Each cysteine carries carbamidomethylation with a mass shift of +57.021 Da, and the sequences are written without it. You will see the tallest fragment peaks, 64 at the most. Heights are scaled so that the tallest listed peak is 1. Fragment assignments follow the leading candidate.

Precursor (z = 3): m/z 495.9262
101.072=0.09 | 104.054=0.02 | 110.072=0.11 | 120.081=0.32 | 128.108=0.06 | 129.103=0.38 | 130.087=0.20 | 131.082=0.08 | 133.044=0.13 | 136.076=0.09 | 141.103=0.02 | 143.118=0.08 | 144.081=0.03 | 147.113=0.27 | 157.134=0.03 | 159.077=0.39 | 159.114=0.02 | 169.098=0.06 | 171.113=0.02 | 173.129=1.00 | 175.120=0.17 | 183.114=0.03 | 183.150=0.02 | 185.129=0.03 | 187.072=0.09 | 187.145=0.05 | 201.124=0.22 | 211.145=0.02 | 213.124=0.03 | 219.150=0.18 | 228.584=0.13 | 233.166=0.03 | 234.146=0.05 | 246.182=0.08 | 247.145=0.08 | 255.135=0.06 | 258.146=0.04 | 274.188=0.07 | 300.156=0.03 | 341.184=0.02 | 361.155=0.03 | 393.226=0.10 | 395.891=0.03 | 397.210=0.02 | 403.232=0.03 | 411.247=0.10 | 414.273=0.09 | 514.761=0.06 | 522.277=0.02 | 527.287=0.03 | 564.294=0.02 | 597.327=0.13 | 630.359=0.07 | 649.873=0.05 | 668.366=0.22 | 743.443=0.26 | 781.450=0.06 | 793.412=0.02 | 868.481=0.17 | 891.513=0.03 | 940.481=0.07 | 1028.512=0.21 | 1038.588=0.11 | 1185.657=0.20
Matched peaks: 175.120 -> y1, 274.188 -> y2, 411.247 -> y3, 597.327 -> y4, 668.366 -> y5, 781.450 -> y6, 868.481 -> y7, 1028.512 -> y8, 514.761 -> y8++, 564.294 -> y9++, 201.124 -> b2, 183.114 -> b2-H2O, 341.184 -> b4-H2O, 173.129 -> a2, 258.146 -> internal VSA, 361.155 -> internal CSL, 110.072 -> imm H, 133.044 -> imm C(cam)
Matches:
#1 TVSAVCSLAWHVR, probability 0.99
Mods: only the fixed ones
Formula: C65H104N20O18S
Theoretical neutral mass: 1484.7558 Da
Backbone bonds with an ion: 10 of 12
From protein: Round spermatid basic protein 1-like (Rsbn1l, D3Z0K6)
Protein positions: 655-667
Precursor neutral mass: 1484.757 Da
Order taken from the database: T1-V2, S3-A4

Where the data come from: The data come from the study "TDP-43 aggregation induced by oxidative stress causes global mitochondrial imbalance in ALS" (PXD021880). Sample: Mus musculus. The proteins were cleaved with trypsin. These spectra were measured on Q Exactive HF. Where isotope peaks gave a fragment's charge, it was converted to its singly charged m/z.